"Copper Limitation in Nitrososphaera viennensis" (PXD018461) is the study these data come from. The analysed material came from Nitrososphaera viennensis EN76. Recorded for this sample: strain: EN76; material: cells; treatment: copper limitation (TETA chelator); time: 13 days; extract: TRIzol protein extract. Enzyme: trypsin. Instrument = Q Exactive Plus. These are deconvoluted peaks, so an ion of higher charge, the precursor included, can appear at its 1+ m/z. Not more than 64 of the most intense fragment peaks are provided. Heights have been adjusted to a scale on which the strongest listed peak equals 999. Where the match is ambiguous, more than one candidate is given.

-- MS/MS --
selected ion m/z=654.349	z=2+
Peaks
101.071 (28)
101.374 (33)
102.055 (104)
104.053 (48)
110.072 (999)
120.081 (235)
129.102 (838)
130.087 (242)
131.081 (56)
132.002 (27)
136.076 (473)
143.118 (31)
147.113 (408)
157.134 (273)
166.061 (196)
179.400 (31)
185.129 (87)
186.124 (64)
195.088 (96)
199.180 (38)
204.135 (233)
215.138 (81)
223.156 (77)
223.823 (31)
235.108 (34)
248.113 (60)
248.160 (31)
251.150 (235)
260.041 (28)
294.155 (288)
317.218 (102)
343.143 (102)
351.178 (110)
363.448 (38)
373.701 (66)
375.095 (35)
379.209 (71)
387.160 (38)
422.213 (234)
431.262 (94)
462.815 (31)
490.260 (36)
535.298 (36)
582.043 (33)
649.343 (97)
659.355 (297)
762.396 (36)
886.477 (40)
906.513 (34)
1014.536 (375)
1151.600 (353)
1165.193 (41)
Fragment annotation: 147.113 = y1; 204.135 = y2; 317.218 = y3; 431.262 = y4; 659.355 = y6; 886.477 = y8; 1014.536 = y10; 1151.600 = y11; 294.155 = b2; 351.178 = b3; 422.213 = b4; 535.298 = b5; 649.343 = b6; 373.701 = b7++; 130.087 = y1-NH3; 186.124 = y2-H2O; 129.102 = a1; 157.134 = AI-CO internal; 185.129 = AI internal; 195.088 = HG internal; 343.143 = NPM internal; 379.209 = HGAI internal; 104.053 = imm(M); 110.072 = imm(H)
Candidates:
1. [+43.0058]-IHGAINPMNLGK (90%)
Modified residues: carbamylation on the N-terminus
Formula: C56H94N18O16S
Theoretical neutral mass: 1306.6816 Da
Explained intensity: 72%
Backbone bonds with an ion: 11 of 11
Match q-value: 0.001
Neutral mass: 1306.683 Da